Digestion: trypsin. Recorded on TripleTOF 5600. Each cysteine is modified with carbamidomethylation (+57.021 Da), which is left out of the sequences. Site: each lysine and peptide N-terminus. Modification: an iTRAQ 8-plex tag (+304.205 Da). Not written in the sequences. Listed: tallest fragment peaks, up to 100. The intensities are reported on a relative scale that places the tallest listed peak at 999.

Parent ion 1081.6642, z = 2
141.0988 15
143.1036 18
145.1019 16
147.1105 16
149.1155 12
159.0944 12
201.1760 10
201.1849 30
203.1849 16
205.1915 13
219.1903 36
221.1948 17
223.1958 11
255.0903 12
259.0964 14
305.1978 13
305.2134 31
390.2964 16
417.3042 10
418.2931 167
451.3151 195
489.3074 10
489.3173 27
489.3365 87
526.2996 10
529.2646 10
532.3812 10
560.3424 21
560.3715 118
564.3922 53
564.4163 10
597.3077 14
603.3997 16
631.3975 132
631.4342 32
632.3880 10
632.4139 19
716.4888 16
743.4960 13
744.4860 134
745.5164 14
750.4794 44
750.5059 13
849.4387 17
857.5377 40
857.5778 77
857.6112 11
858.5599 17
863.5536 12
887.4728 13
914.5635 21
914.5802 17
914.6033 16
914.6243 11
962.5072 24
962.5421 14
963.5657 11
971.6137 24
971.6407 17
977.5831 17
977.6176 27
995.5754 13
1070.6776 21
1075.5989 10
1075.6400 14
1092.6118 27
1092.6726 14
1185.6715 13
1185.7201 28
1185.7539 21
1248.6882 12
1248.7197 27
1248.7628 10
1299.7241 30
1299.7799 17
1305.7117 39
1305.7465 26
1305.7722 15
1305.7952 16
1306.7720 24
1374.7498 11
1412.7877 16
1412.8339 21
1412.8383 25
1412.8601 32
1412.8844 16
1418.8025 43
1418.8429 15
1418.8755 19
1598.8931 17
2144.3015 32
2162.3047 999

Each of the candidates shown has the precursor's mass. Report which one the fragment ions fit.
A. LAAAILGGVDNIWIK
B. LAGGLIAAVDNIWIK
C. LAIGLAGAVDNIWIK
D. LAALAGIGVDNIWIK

Final answer: A, LAAAILGGVDNIWIK. Series b and y, matched ions: 21 for A, 13 for B, 13 for C and 18 for D.

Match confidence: confident, 99%
Peak assignments: 159.0944 (immonium W) | 305.2134 (cleaved tag) | 390.2964 (a1) | 418.2931 (b1) | 451.3151 (y1) | 489.3365 (b2) | 532.3812 (a3) | 560.3715 (b3) | 564.3922 (y2) | 631.3975 (b4) | 744.4860 (b5) | 750.4794 (y3) | 857.5778 (b6) | 863.5536 (y4) | 914.6033 (b7) | 971.6137 (b8) | 977.6176 (y5) | 1070.6776 (b9) | 1075.5989 (y6-NH3) | 1185.7201 (b10) | 1248.7197 (y8) | 1299.7799 (b11) | 1305.7465 (y9) | 1412.8383 (b12) | 1418.8429 (y10) | 1598.8931 (b13) | 2162.3047 (prec)